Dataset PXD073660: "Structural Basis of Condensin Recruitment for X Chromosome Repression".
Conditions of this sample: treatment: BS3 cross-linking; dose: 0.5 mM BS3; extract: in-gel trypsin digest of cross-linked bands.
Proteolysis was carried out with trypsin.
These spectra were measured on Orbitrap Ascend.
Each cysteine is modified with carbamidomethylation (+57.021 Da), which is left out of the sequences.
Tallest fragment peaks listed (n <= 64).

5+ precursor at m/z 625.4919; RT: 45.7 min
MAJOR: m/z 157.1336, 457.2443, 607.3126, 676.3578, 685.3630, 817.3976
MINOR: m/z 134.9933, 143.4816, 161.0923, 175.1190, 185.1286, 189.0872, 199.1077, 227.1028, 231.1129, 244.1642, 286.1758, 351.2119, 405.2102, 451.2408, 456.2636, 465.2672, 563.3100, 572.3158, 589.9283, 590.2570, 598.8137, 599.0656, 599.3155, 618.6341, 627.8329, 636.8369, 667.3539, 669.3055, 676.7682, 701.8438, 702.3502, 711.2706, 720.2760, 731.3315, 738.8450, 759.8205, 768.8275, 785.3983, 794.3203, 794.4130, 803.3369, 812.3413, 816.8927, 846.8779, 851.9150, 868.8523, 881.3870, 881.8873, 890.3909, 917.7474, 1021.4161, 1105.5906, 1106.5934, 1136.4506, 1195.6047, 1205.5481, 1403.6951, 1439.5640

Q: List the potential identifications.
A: {"ALTSDDDRPYADTDSMPEVDLDVDRRR": "99%"}

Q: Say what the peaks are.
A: y1 (175.1190); y3^2 (244.1642); y5^2 (351.2119); y7^2 (465.2672); y9^2 (572.3158); y10^2 (636.8369); y11^2 (685.3630); y11^3 (457.2443); y14^2 (851.9150); y23^3 (917.7474); b2 (185.1286); b3 (286.1758); b11 (1205.5481); b14^2 (768.8275); b15^2 (812.3413); y7-H2O^2 (456.2636); y9-H2O^2 (563.3100); y10-H2O^2 (627.8329); y11-H2O^2 (676.3578); y13-H2O^2 (785.3983); b14-H2O^2 (759.8205); b15-H2O^2 (803.3369); b16-H2O^2 (868.8523); a2 (157.1336); int TS-CO (161.0923); int TS (189.0872); int PE-CO (199.1077); int PE (227.1028); int PEVDLD (669.3055)

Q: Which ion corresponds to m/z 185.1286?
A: m/z: 185.1286 | Ion: b2 | Description: the first 2 residues (AL), charge 1+

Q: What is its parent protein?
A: Chromosome condensation protein dpy-27 (dpy-27, P48996), residues 8 to 34.